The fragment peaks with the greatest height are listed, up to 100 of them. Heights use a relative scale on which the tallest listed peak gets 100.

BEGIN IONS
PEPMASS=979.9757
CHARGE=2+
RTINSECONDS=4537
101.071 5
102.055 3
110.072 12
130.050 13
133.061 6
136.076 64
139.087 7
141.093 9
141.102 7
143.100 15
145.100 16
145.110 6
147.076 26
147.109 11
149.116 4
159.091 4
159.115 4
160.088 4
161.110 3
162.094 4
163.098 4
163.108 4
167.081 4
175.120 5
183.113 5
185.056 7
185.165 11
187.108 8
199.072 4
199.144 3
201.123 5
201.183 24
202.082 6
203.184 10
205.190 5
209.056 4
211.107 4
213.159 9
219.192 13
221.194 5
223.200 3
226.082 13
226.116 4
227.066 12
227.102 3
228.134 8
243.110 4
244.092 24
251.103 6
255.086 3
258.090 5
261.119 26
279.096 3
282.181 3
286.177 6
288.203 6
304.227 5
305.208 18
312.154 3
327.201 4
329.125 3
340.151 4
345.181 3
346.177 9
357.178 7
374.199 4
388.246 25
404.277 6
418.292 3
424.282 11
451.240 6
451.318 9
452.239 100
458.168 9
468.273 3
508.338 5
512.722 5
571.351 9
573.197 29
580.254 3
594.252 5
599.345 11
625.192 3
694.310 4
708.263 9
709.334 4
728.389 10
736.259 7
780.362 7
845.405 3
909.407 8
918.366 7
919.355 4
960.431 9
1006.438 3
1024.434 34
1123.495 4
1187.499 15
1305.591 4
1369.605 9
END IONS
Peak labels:
m/z 147.076: y1 +Q
m/z 261.119: y2 +N
m/z 374.199: y3 +L
m/z 709.334: b3 +[iTRAQ8plex]-M[Oxidation]PC[Carbamidomethyl]
m/z 780.362: b4 +A
m/z 909.407: b5 +E
m/z 1024.434: b6 +D
m/z 1187.499: b7 +Y
m/z 130.050: y1-NH3
m/z 243.110: y2-H2O
m/z 244.092: y2-NH3
m/z 357.178: y3-NH3
m/z 845.405: b5-CH4SO
m/z 960.431: b6-CH4SO
m/z 1006.438: b6-H2O
m/z 1123.495: b7-CH4SO
m/z 1369.605: b9-H2O
m/z 286.177: SVV internal
m/z 327.201: VLN internal
m/z 329.125: PC[Carbamidomethyl]A internal
m/z 458.168: PC[Carbamidomethyl]AE internal
m/z 573.197: PC[Carbamidomethyl]AED internal
m/z 736.259: PC[Carbamidomethyl]AEDY internal
m/z 101.071: immonium Q
m/z 102.055: immonium E
m/z 136.076: immonium Y
Peptide: [iTRAQ8plex]-M[Oxidation]PC[Carbamidomethyl]AEDYLSVVLNQ, probability 0.98
Modifications: an iTRAQ 8-plex tag on the N-terminus, oxidation on M1 and carbamidomethylation on C3; Monoisotopic mass: 1957.9432 Da; Error: -3.2 ppm; Intensity explained: 35%; Bond coverage: 8 of 13; Protein's organism: Homo sapiens; Cleavage: one end was not made by the enzyme

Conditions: The sample was taken from Homo sapiens. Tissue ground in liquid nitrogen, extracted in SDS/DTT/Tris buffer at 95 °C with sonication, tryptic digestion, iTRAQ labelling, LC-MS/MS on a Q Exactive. Recorded for this sample: material: uterosacral ligament connective tissue. Digest: trypsin. Recorded on Q Exactive.